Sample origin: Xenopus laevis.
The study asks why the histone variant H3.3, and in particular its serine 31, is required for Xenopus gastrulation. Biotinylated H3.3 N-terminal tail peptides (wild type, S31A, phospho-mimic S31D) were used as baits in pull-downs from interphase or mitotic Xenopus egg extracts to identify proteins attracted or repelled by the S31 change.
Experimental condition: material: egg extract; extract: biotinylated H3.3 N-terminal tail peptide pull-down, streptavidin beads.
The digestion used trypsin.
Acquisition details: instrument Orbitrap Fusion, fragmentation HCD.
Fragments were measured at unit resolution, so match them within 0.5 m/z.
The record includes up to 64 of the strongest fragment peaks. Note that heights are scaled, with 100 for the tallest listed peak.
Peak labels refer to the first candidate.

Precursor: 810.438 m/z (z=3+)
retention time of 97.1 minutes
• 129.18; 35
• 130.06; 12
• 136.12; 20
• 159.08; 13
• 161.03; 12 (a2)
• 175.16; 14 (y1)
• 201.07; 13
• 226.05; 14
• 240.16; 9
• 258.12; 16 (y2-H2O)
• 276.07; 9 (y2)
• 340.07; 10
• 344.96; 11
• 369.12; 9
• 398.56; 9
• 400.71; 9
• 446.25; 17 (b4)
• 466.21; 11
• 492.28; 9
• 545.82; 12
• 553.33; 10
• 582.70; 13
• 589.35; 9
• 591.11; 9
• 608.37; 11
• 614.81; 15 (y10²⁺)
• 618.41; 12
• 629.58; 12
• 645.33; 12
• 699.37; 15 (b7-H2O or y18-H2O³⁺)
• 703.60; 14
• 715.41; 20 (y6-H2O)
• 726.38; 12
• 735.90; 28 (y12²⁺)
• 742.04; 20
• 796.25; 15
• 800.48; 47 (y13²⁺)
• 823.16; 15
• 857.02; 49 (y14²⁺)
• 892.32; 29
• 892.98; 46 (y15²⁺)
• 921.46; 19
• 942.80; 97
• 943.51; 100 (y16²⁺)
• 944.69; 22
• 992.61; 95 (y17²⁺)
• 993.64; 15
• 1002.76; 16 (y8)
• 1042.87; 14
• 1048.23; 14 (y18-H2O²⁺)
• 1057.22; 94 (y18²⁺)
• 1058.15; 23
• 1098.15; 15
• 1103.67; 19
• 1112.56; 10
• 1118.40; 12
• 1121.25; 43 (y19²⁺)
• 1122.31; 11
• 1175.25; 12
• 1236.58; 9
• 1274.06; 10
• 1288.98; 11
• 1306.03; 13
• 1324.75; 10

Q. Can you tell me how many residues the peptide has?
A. 21 residues long.

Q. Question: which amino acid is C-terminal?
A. R, arginine.

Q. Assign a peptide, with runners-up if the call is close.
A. STQEVTALEQNIIRLESQLTR (near certain, 99%)

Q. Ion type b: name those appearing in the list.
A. b4.

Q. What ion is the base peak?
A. Identity of m/z 943.51: y16²⁺ - the last 16 residues (TALEQNIIRLESQLTR), charge 2+.